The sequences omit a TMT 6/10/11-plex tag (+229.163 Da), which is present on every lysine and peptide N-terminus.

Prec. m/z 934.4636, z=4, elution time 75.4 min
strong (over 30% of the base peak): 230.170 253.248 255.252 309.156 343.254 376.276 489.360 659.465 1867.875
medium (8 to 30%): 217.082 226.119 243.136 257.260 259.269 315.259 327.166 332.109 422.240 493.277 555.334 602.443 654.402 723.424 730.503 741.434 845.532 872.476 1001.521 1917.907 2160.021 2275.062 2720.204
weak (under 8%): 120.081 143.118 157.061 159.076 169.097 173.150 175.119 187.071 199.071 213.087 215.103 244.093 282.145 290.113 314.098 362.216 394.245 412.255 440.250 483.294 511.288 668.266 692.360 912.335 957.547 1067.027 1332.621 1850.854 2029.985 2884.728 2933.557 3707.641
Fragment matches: 376.276 is y(1); 489.360 is y(2); 602.443 is y(3); 659.465 is y(4); 730.503 is y(5); 845.532 is y(6); 343.254 is b(1); 555.334 is b(3); 654.402 is b(4); 741.434 is b(5); 872.476 is b(6); 1001.521 is b(7); 1332.621 is b(10); 1917.907 is b(15); 2160.021 is b(17); 2275.062 is b(18); 2720.204 is b(22); 723.424 is b(5)-H2O; 315.259 is a(1); 159.076 is internal-DA-CO; 187.071 is internal-DA; 199.071 is internal-ES-H2O; 213.087 is internal-PD; 215.103 is internal-DV; 217.082 is internal-ES; 243.136 is internal-IE; 244.093 is internal-DAG; 314.098 is internal-SED-H2O; 332.109 is internal-SED; 230.170 is intact tag
What it could be:
1. IPDVSMESEDSNLDRIEDNSEDAVDAGILK (99%)
Modified residues: only the fixed ones; Mass error: +0.2 ppm

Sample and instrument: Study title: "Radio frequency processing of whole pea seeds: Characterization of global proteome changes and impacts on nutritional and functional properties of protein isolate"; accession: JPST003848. The sample analysed here came from Lathyrus oleraceus subsp. oleraceus. The sample: material: seed protein isolate. Protease: trypsin. Instrument of acquisition: Q Exactive.